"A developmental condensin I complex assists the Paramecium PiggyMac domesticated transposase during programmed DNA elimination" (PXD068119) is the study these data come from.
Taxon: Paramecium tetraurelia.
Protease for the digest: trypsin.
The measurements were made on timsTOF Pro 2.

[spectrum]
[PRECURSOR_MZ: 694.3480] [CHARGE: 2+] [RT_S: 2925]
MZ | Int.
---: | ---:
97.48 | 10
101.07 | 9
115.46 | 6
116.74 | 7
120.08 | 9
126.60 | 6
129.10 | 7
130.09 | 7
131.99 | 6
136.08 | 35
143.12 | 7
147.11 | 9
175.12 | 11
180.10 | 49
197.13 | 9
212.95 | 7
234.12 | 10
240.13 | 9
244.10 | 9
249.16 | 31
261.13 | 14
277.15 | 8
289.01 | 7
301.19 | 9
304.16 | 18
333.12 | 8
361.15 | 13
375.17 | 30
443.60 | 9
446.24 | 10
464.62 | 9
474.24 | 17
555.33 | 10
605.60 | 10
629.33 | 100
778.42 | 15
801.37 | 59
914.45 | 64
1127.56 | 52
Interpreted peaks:
175.12 y1
197.13 b2-CH4SO
261.13 b2
304.16 y2
361.15 M[Oxidation]NV internal
375.17 b3
446.24 a4
474.24 b4
629.33 y5
801.37 y7
914.45 y8
1127.56 y10
Likeliest peptide: IM[Oxidation]NVIGDPIDER 99%
Mods: oxidation on M2
Molecular formula: C58H98N16O21S
Cleavages seen: 7 of 11
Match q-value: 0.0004
Residues the ladder does not order: I1-M2, G6-D7, P8-D10